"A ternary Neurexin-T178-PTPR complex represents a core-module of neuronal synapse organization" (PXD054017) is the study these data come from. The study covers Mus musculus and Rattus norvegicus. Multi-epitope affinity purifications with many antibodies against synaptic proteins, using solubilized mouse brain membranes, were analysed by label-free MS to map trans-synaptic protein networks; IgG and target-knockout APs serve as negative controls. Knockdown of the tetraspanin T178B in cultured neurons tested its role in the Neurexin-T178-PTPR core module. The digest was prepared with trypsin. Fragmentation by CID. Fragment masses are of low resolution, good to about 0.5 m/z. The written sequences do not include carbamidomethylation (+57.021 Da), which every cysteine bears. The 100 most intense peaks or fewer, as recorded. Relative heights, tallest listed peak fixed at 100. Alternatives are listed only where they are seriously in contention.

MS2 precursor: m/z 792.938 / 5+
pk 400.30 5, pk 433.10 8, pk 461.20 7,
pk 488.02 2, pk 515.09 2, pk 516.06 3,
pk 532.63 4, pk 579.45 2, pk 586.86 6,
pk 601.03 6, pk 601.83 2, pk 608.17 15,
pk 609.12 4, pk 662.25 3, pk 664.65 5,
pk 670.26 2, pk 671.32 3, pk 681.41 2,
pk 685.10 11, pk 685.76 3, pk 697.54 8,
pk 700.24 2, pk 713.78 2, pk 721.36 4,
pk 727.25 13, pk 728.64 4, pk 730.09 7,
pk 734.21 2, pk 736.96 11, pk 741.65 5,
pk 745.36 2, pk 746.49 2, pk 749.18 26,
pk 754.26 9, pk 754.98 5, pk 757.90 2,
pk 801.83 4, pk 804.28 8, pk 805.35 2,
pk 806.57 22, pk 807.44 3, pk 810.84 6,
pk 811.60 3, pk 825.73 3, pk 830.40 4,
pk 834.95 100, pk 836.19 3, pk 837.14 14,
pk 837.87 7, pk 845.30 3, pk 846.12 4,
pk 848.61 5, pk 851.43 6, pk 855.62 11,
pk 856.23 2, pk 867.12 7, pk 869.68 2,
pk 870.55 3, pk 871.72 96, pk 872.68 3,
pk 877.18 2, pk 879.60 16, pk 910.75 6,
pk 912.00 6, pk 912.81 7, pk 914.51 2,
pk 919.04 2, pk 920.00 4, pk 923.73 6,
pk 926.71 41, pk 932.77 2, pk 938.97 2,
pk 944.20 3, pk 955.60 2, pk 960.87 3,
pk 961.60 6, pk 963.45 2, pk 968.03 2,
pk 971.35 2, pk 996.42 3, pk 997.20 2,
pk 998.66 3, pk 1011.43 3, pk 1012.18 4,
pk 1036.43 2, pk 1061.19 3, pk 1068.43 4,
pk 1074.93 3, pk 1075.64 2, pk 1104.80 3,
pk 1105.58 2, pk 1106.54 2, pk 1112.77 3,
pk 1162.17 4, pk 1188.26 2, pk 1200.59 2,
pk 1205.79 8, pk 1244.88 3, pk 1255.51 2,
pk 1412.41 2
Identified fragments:
ion	m/z
y3+	400.30
y7+	963.45
y12++	754.26
y14++	879.60
y18+++	736.96
y20++	1205.79
y21+++	837.14
b12++	727.25
b4-H2O+	461.20
b5-H2O+	608.17
b5-H2O+ iso1	609.12
Candidate peptides:
1) EEGYM[Oxidation]LDDSHCVVSDSEAYHLGQEETDWFDKPR - 99%
PTMs: oxidation on M5
Elemental formula: C169H242N44O63S2
Monoisotopic mass: 3959.6527 Da
Source protein: Protein bassoon (Bsn, O88737)
Protein positions: 3565-3597
Species: Mus musculus
Residues the ladder does not order: E1-V12, S14-D15, S16-Y19, H20-L21, G22-T26, D27-D30, K31-R33